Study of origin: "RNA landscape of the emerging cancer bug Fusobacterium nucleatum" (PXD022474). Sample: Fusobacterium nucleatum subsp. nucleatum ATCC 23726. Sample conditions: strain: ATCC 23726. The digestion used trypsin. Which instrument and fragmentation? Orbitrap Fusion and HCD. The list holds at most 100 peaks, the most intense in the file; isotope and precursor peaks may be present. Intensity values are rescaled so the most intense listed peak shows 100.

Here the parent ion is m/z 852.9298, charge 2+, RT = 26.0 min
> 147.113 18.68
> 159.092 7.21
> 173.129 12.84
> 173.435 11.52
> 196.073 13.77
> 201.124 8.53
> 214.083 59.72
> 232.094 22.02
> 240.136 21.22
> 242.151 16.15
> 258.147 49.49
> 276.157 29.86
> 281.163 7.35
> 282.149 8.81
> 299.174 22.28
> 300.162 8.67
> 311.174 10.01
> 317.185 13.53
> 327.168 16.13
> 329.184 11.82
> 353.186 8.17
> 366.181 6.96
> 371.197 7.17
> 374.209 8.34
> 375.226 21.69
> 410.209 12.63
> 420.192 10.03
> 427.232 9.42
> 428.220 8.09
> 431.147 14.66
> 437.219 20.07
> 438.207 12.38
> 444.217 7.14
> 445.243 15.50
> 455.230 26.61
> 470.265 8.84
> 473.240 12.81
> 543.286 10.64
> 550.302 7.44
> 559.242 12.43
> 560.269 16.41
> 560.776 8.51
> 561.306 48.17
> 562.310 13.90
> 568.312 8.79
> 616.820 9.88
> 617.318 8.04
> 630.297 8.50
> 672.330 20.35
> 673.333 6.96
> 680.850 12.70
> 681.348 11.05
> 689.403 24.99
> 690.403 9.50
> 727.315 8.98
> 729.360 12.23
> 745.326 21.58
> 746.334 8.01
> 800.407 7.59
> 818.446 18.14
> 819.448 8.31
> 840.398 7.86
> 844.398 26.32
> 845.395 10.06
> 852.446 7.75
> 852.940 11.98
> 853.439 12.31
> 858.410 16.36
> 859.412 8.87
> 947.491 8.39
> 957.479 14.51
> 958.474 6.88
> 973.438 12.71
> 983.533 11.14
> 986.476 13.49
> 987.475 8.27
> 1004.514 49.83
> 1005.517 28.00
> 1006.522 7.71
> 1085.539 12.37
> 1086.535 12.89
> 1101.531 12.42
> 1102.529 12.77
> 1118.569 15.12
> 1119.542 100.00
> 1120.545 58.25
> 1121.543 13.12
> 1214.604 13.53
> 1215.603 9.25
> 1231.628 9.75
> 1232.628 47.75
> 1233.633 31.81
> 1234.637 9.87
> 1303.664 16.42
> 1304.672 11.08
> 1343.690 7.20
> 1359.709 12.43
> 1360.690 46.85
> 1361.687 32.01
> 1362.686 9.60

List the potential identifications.
GSSLGALN(deam)GEEKWVEK
Reliability: near certain, 99%

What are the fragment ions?
147.113 (y1) | 159.092 (Imm-W) | 173.129 (int(SL-28)) | 201.124 (int(SL)) | 214.083 (b3-18) | 232.094 (b3) | 242.151 (int(LGA)) | 258.147 (y2-18) | 276.157 (y2) | 327.168 (b4-18) | 329.184 (int(SLGA)) | 375.226 (y3) | 431.147 (int(N(deam)GEE)) | 445.243 (a6) | 455.230 (b6-18) | 473.240 (b6) | 560.269 (y9^2+) | 560.776 (y9^2+ 13C) | 561.306 (y4) | 562.310 (y4 13C) | 568.312 (b7-18) | 616.820 (y10^2+) | 617.318 (y10^2+ 13C) | 672.330 (y12-17^2+) | 680.850 (y12^2+) | 681.348 (y12^2+ 13C) | 689.403 (y5) | 690.403 (y5 13C) | 818.446 (y6) | 819.448 (y6 13C) | 947.491 (y7) | 1004.514 (y8) | 1005.517 (y8 13C) | 1006.522 (y8 13C2) | 1101.531 (y9-18) | 1102.529 (y9-17) | 1119.542 (y9) | 1120.545 (y9 13C) | 1121.543 (y9 13C2) | 1214.604 (y10-18) | 1215.603 (y10-18 13C) | 1232.628 (y10) | 1233.633 (y10 13C) | 1234.637 (y10 13C2) | 1303.664 (y11) | 1304.672 (y11 13C) | 1360.690 (y12) | 1361.687 (y12 13C) | 1362.686 (y12 13C2)

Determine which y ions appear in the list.
y1, y2, y3, y4, y5, y6, y7, y8, y9, y10, y11 and y12.

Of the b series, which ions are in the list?
b3 and b6.